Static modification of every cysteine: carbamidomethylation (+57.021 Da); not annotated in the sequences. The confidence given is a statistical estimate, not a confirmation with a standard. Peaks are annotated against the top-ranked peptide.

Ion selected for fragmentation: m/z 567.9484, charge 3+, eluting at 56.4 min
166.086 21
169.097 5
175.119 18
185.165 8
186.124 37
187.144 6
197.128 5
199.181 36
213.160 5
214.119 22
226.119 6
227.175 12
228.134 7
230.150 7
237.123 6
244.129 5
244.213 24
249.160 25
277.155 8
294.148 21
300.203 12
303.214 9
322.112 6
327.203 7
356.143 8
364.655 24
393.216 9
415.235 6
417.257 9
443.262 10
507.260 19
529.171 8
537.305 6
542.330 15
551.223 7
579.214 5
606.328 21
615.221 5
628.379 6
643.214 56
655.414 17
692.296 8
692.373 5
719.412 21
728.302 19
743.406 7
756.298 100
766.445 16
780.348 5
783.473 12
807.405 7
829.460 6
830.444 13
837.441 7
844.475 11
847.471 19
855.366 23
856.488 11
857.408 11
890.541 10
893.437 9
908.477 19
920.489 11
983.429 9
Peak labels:
230.15 → y2-CH4SO
294.15 → y2
322.11 → b5 2+
327.20 → int. NIV
393.22 → y3
443.26 → y4-CH4SO
507.26 → y4
529.17 → b4
542.33 → y5-CH4SO
579.21 → b5-CH4SO
606.33 → y5
615.22 → a5
643.21 → b5
655.41 → y6-CH4SO
692.30 → b6-CH4SO
719.41 → y6
728.30 → a6
756.30 → b6
783.47 → y7-CH4SO
830.44 → y7-NH3
847.47 → y7
855.37 → b7
983.43 → b8
Proposed sequence: M[+15.9949]DHENIVQLVNVM[+15.9949]K, probability 0.99
Mods: oxidation on M1 and oxidation on M13 | Monoisotopic mass: 1700.8226 Da | Explained intensity: 48% | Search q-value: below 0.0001 | Species: Entamoeba histolytica | Measured neutral mass: 1700.823 Da | Residues the ladder does not order: M1-E4, M13-K14

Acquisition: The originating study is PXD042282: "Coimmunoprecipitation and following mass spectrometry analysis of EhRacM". The specimen is from Entamoeba histolytica HM-1:IMSS. Experimental condition: strain: HM-1:IMSS; material: trophozoites; genotype: HA-EhRacM overexpression; treatment: DSP crosslinking; medium: BIS medium; extract: anti-HA co-immunoprecipitation eluate. Proteins were subjected to digestion with trypsin. Measured on Orbitrap Fusion Lumos.